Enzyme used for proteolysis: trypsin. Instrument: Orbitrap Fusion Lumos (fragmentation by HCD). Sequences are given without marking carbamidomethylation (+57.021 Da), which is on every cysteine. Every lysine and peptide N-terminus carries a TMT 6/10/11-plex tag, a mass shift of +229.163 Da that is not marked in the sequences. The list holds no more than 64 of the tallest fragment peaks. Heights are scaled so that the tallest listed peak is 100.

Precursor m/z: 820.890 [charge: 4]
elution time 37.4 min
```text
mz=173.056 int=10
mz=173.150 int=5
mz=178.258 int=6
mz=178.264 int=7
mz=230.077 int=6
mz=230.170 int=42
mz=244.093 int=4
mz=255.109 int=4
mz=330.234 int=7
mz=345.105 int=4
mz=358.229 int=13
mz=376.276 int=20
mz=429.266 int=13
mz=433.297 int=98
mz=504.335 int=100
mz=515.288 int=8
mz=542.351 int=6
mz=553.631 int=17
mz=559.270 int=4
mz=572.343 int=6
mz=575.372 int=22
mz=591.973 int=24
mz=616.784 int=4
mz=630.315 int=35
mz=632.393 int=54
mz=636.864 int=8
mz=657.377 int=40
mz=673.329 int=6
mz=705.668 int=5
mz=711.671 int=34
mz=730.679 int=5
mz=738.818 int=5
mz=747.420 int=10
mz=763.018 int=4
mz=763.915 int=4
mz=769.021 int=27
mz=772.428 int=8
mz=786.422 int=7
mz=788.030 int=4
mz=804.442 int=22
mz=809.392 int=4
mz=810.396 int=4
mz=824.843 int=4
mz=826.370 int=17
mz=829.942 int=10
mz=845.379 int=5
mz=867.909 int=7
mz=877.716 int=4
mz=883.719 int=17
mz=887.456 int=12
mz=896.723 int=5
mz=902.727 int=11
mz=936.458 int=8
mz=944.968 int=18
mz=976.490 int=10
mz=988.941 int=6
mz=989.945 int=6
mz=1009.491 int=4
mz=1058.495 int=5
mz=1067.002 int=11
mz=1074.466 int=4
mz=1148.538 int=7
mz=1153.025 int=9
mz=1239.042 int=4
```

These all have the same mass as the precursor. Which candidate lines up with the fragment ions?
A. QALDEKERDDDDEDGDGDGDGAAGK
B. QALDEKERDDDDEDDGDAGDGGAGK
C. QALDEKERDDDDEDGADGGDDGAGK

The peptide is QALDEKERDDDDEDGDGDGDGAAGK (A).

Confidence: near certain
Annotated peaks:
  173.056 internal DG
  230.077 internal GDG
  230.170 cleaved tag
  244.093 internal DGA
  330.234 a1+
  345.105 internal DGDG
  358.229 b1+
  376.276 y1+
  429.266 b2+
  433.297 y2+
  504.335 y3+
  515.288 b9+++
  542.351 b3+
  553.631 b10+++
  572.343 b6++
  575.372 y4+
  591.973 b11+++
  630.315 b12+++
  632.393 y5+
  636.864 b7++
  657.377 b4+
  673.329 b13+++
  711.671 b14+++
  730.679 b15+++
  747.420 y6+
  763.915 b9-NH3++
  769.021 b16+++
  772.428 b9++
  786.422 b5+
  788.030 b17+++
  804.442 y7+
  826.370 b18+++
  829.942 b10++
  845.379 b19+++
  883.719 b20+++
  887.456 b11++
  902.727 b21+++
  936.458 b12-NH3++
  944.968 b12++
  976.490 y9+
  1009.491 b13++
  1058.495 b14-NH3++
  1067.002 b14++
  1148.538 y11+
  1153.025 b16++
  1239.042 b18++